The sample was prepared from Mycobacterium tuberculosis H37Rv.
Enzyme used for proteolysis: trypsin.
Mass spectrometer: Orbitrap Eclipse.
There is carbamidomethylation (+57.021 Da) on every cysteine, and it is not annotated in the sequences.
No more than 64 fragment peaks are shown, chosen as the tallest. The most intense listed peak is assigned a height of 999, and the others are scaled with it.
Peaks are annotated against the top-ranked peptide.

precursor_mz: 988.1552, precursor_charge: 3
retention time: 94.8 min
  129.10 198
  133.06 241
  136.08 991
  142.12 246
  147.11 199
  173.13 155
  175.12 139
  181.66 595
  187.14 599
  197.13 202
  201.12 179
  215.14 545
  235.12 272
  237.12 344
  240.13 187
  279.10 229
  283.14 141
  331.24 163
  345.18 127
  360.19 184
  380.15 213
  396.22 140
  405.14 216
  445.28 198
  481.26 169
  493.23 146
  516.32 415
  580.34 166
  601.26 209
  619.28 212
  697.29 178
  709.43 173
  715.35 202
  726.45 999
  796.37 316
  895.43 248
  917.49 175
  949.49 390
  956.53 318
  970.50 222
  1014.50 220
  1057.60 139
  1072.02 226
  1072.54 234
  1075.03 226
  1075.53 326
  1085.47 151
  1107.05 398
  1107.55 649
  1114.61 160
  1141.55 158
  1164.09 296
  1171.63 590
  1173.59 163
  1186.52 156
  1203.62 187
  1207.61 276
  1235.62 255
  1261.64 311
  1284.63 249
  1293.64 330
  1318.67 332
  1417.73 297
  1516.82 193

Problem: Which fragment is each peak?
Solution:
129.10	y1-H2O
136.08	Imm-Y
147.11	y1
173.13	internal SI-CO
187.14	a2
197.13	b2-H2O
201.12	internal SI
215.14	b2
235.12	internal PH
279.10	internal YD
331.24	y3
360.19	b3-H2O
380.15	internal TYD
396.22	internal PIAN
445.28	y4
481.26	internal PHFV
493.23	b4
516.32	y5
619.28	b6-H2O
709.43	y7-NH3
726.45	y7
917.49	y18-CH4SO²⁺
949.49	y18²⁺
956.53	y9
1057.60	y10
1107.05	y21²⁺
1107.55	y21²⁺ isotope
1114.61	y11
1171.63	y12
1203.62	y24-CH4SO²⁺
1235.62	y24²⁺
1284.63	y25-NH3²⁺
1318.67	y13
1417.73	y14
1516.82	y15

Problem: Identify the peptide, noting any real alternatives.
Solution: ITYDGSIADEPHFVVM(ox)GGTTEPIANALK
How sure: 99%